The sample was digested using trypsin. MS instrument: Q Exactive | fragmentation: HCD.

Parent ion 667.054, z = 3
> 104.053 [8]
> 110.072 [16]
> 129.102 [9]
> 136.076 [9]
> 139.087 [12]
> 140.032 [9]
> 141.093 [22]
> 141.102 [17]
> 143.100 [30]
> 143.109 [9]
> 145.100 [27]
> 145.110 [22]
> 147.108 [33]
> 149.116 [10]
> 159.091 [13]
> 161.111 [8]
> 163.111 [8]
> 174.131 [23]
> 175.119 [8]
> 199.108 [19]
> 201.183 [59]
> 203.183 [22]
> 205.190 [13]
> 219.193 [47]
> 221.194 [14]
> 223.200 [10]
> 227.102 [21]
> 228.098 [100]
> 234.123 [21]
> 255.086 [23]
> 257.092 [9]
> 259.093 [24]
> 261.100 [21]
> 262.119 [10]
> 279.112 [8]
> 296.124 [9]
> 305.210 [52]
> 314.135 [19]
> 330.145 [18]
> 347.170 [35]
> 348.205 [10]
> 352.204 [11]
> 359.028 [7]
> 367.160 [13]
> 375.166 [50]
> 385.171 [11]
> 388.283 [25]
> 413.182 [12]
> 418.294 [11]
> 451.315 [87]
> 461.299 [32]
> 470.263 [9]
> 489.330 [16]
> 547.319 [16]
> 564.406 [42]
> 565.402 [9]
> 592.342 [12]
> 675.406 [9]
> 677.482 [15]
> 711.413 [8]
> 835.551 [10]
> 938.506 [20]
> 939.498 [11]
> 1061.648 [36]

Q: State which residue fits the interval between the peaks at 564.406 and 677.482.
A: Delta = 113.076; match: leucine or isoleucine (L/I) (residue mass 113.084).

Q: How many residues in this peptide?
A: Peptide length = 12 residues.

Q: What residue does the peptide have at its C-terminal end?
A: Lysine, written K.

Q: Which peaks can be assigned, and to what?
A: 451.315: y1 +K(+304.21) | 564.406: y2 +L | 677.482: y3 +L | 835.551: y5 +SA | 1061.648: y7 +PE | 228.098: b2 +(+42.01)-AN | 375.166: b3 +F | 938.506: b5 +MK(+304.21) | 347.170: a3 | 296.124: internal-PES-H2O | 314.135: internal-PES | 385.171: internal-PESA | 711.413: internal-FMK(+304.21) | 104.053: immonium M | 305.210: cleaved tag

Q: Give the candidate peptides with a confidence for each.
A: (+42.01)-ANFMK(+304.21)PESALLK(+304.21)
How sure: 0.99
Other contenders: -

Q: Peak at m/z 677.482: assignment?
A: The peak at m/z 677.482 belongs to y3, i.e. the last 3 residues (LLK), charge 1+.

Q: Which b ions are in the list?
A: b2, b3 and b5.

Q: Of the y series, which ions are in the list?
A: y1, y2, y3, y5 and y7.

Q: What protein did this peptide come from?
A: PCI domain-containing protein (PCOR1329_LOCUS43059, A0ABN9TZS1, Prorocentrum cordatum), residues 2 to 13.